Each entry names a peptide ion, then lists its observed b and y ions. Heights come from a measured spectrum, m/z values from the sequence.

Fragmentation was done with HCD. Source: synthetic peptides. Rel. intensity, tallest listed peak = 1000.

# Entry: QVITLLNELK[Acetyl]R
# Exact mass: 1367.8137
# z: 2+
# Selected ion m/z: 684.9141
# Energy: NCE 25
#mz	Abundance	assignment
175.12	170	y(1)
228.13	540	b(2)
341.22	270	b(3)
345.22	140	y(2)
407.74	20	y(6)++
442.27	150	b(4)
458.31	140	y(3)
464.28	50	y(7)++
514.81	170	y(8)++
555.35	140	b(5)
571.35	140	y(9)++
587.35	170	y(4)
620.88	10	y(10)++
668.43	100	b(6)
701.39	880	y(5)
782.48	20	b(7)
814.48	1000	y(6)
911.52	30	b(8)
927.56	400	y(7)
1024.60	30	b(9)
1028.61	810	y(8)
1141.69	820	y(9)
1194.71	30	b(10)
1240.76	30	y(10)

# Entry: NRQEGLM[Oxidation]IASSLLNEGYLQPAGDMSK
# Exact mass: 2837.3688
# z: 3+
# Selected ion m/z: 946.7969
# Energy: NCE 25
#mz	Abundance	assignment
479.74	95	b(8)++
515.26	143	b(9)++
537.23	95	y(5)
558.78	48	b(10)++
705.32	1000	y(7)
715.38	95	b(13)++
833.38	143	y(8)
836.92	238	b(15)++
845.39	95	b(7)
865.43	95	b(16)++
946.47	810	y(9)
958.48	95	b(8)
1003.50	95	b(18)++
1029.51	95	b(9)
1067.53	143	b(19)++
1109.53	95	y(10)
1166.55	286	y(11)
1203.58	48	b(11)
1295.59	95	y(12)
1316.66	95	b(12)
1409.64	143	y(13)
1429.75	95	b(13)

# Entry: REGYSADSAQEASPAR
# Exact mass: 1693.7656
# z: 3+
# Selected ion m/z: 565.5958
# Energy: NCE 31
#mz	Abundance	assignment
172.11	60	y(3)++
175.12	90	y(1)
215.62	30	y(4)++
246.16	30	y(2)
286.15	20	b(2)
332.66	20	b(6)++
343.21	330	y(3)
379.69	50	y(7)++
390.17	50	b(7)++
430.24	570	y(4)
433.69	110	b(8)++
469.20	60	b(9)++
501.28	1000	y(5)
506.24	150	b(4)
533.23	30	b(10)++
593.27	240	b(5)
597.75	100	b(11)++
630.32	950	y(6)
664.30	300	b(6)
758.38	630	y(7)
779.33	620	b(7)
829.42	80	y(8)
866.36	470	b(8)
916.45	60	y(9)
937.40	490	b(9)
1065.46	150	b(10)
1194.50	10	b(11)

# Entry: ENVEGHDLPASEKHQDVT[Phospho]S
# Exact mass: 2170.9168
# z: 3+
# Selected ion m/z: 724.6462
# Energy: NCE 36
#mz	Abundance	assignment
106.05	140	y(1)
244.09	1000	b(2)
343.16	180	b(3)
666.28	120	b(6)
772.36	120	b(14)++
781.31	410	b(7)
836.39	70	b(15)++
893.90	80	b(16)++
894.40	560	b(8)
943.44	80	b(17)++
1278.56	80	b(12)

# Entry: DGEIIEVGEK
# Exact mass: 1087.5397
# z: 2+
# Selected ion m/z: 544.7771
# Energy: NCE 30
#mz	Abundance	assignment
147.11	140	y(1)
173.06	230	b(2)
302.10	700	b(3)
333.18	200	y(3)
337.69	20	y(6)++
415.18	150	b(4)
432.25	220	y(4)
528.27	30	b(5)
561.29	390	y(5)
674.37	1000	y(6)
787.46	610	y(7)
916.50	60	y(8)

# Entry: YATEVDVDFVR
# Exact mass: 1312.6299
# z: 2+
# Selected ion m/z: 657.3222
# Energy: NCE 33
#mz	Abundance	assignment
175.12	190	y(1)
235.11	510	b(2)
274.19	30	y(2)
336.16	150	b(3)
421.26	370	y(3)
465.20	60	b(4)
536.28	300	y(4)
635.35	510	y(5)
750.38	1000	y(6)
849.45	970	y(7)
978.49	450	y(8)
1079.54	690	y(9)
1150.57	170	y(10)

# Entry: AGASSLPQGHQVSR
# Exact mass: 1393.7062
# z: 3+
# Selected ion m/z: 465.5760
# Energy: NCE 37
#mz	Abundance	assignment
129.07	470	b(2)
175.12	90	y(1)
200.10	100	b(3)
262.15	90	y(2)
287.14	20	b(4)
313.67	60	y(5)++
342.18	60	y(6)++
361.22	90	y(3)
406.21	80	y(7)++
454.74	1000	y(8)++
489.28	180	y(4)
511.28	70	y(9)++
598.31	20	y(11)++
626.34	140	y(5)
683.36	620	y(6)
811.42	290	y(7)
908.47	990	y(8)
1021.55	30	y(9)
1108.59	10	y(10)

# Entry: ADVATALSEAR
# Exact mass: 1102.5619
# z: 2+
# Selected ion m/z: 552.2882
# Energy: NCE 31
#mz	Abundance	assignment
175.12	60	y(1)
187.07	180	b(2)
246.16	180	y(2)
286.14	570	b(3)
357.18	120	b(4)
374.20	30	y(7)++
375.20	70	y(3)
458.22	60	b(5)
462.23	390	y(4)
529.26	40	b(6)
575.31	530	y(5)
646.35	590	y(6)
729.38	40	b(8)
747.40	1000	y(7)
818.44	840	y(8)
917.51	110	y(9)
1032.53	20	y(10)

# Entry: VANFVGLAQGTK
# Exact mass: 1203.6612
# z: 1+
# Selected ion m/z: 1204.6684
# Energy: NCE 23
#mz	Abundance	assignment
432.22	110	b(4)
433.24	500	y(4)
504.28	900	y(5)
531.29	130	b(5)
588.31	70	b(6)
617.36	210	y(6)
674.38	1000	y(7)
701.40	170	b(7)
772.44	270	b(8)
773.45	250	y(8)
900.49	410	b(9)
920.52	140	y(9)
957.52	300	b(10)
1034.56	200	y(10)
1058.56	380	b(11)